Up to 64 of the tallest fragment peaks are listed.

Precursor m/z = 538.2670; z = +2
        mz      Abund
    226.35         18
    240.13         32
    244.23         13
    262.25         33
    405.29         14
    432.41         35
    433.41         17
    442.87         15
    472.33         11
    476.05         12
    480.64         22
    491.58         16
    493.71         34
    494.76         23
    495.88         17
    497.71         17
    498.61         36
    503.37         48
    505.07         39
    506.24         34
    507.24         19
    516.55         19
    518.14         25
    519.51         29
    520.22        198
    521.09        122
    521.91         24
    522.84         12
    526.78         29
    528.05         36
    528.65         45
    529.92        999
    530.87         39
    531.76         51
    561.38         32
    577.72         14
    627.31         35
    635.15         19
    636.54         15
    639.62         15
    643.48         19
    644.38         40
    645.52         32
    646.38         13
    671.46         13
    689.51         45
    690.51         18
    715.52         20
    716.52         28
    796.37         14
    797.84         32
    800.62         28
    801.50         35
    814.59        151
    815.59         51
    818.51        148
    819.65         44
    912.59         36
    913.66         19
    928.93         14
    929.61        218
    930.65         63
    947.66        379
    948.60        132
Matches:
1. KEEQEAVDK, probability 0.99
Chemical formula: C44H74N12O19
Theoretical neutral mass: 1074.5193 Da
Cleavages seen: 8 of 8
Measured neutral mass: 1074.519 Da
Fragment matches:
- y2, 262.25
- y4, 432.41
- y5, 561.38
- b5-NH3, 627.31
- b5, 644.38
- y6, 689.51
- y6 iso1, 690.51
- b6, 715.52
- y7-H2O, 800.62
- y7-NH3, 801.50
- b7, 814.59
- b7 iso1, 815.59
- y7, 818.51
- y7 iso1, 819.65
- b8-NH3, 912.59
- b8-NH3 iso1, 913.66
- b8, 929.61
- b8 iso1, 930.65
- y8, 947.66
- y8 iso1, 948.60

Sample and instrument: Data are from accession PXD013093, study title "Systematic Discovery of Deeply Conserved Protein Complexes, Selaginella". The biological material was derived from Selaginella moellendorffii. Protein digestion was performed with trypsin. Acquisition was done on Orbitrap Fusion Lumos. Fragments were measured at unit resolution, so match them within 0.5 m/z.